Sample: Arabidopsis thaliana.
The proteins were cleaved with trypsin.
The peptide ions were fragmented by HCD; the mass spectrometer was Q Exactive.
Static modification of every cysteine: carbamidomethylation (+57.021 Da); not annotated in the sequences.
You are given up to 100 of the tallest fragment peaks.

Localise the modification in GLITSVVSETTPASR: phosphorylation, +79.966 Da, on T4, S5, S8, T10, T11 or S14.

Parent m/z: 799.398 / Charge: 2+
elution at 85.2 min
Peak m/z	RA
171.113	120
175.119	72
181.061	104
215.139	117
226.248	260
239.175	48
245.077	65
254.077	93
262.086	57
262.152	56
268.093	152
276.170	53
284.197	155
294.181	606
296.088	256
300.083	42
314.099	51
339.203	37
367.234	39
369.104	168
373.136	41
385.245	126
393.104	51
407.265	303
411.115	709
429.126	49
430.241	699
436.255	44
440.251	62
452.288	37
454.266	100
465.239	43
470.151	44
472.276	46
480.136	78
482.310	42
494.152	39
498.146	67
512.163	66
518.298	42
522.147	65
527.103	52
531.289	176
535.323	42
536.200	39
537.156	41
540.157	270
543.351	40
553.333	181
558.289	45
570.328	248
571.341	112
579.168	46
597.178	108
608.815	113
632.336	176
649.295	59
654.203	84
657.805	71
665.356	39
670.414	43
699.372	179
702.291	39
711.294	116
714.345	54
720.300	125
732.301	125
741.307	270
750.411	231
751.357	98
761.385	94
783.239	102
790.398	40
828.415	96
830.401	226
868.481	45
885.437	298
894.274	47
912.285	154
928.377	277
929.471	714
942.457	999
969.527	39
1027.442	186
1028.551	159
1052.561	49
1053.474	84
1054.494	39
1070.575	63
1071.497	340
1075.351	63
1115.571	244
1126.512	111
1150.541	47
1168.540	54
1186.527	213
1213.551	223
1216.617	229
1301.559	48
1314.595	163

Modification site S8, peptide GLITSVVS[Phospho]ETTPASR. Take y6 at 632.336 and y7 at 761.385: this evidence fits S8 and not T10. The observation of b6 at 571.341, y8 at 928.377 and y9 at 1027.442 is consistent with S8 and inconsistent with S5. S8 accounts for y5 at 531.289, y6 at 632.336 and y7 at 761.385, which T11 cannot do.

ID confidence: 99%
Annotated peaks: y1 = 175.119, y2 = 262.152, y4 = 430.241, y5 = 531.289, y6 = 632.336, y7 = 761.385, y8 = 928.377, y9 = 1027.442, y10 = 1126.512, y11 = 1213.551, y12 = 1314.595, y12²⁺ = 657.805, y13²⁺ = 714.345, b2 = 171.113, b3 = 284.197, b4 = 385.245, b5 = 472.276, b6 = 571.341, b7 = 670.414, b11 = 1168.540, y8-H3PO4 = 830.401, y9-H3PO4 = 929.471, y9-H3PO4²⁺ = 465.239, y11-H3PO4 = 1115.571, y11-H3PO4²⁺ = 558.289, y12-H3PO4 = 1216.617, y12-H3PO4²⁺ = 608.815, y12-NH3²⁺ = 649.295, y13-H3PO4²⁺ = 665.356, b4-H2O = 367.234, b5-H2O = 454.266, b6-H2O = 553.333, b9-H3PO4 = 868.481, b10-H3PO4 = 969.527, b11-H3PO4 = 1070.575, b11-H2O = 1150.541, a6 = 543.351, prec-H3PO4²⁺ = 750.411, prec-H2O²⁺ = 790.398, int(IT) = 215.139